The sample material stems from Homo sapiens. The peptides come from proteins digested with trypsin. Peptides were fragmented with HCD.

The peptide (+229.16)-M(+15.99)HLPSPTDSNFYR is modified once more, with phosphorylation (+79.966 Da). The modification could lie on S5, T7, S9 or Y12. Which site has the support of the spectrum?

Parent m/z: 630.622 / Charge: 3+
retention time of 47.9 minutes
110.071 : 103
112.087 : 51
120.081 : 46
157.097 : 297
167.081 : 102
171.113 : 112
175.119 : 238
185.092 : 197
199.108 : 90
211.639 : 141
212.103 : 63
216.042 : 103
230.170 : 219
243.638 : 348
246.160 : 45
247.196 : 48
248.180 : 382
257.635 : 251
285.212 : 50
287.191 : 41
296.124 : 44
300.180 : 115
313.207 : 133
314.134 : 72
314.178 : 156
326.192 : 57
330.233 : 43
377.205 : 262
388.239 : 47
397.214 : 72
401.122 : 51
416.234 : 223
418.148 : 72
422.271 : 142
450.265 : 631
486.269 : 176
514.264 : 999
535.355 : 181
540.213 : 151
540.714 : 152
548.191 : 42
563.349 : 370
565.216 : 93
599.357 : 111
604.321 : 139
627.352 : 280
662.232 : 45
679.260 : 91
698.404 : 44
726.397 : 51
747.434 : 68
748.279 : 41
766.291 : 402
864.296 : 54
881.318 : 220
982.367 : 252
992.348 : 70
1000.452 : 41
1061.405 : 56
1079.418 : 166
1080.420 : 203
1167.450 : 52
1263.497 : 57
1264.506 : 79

The peptide is (+229.16)-M(+15.99)HLPSPTDSNFY(+79.97)R, with the modification on Y12. Looking at y2 at 418.148, y3 at 565.216 and y4 at 679.260, the match is with Y12, not with S9. Judged by y3 at 565.216, y5 at 766.291 and y6 at 881.318, the fit is to Y12 and not to T7. Y12 accounts for y5 at 766.291, y6 at 881.318 and y7 at 982.367, which S5 cannot do.

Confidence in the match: secure
Peak identities:
ion	m/z
immonium H	110.071
immonium R-NH3	112.087
immonium F	120.081
internal PS-CO	157.097
internal PS-H2O	167.081
internal PT-CO	171.113
y1	175.119
internal PS	185.092
internal PT	199.108
immonium Y(ph)	216.042
whole tag	230.170
b2++	257.635
internal PTD-H2O	296.124
internal PTD	314.134
b3++	314.178
b1	377.205
b5-H2O++	397.214
y2-NH3	401.122
y2	418.148
b2-CH4SO	450.265
a2	486.269
b2	514.264
y8++	540.213
y8++ 13C	540.714
y3-NH3	548.191
b3-CH4SO	563.349
y3	565.216
a3	599.357
b3	627.352
y4-NH3	662.232
y4	679.260
b5-CH4SO	747.434
y5-H2O	748.279
y5	766.291
y6-NH3	864.296
y6	881.318
y7	982.367
y8-H2O	1061.405
y8	1079.418
y8 13C	1080.420
y10	1263.497
y10 13C	1264.506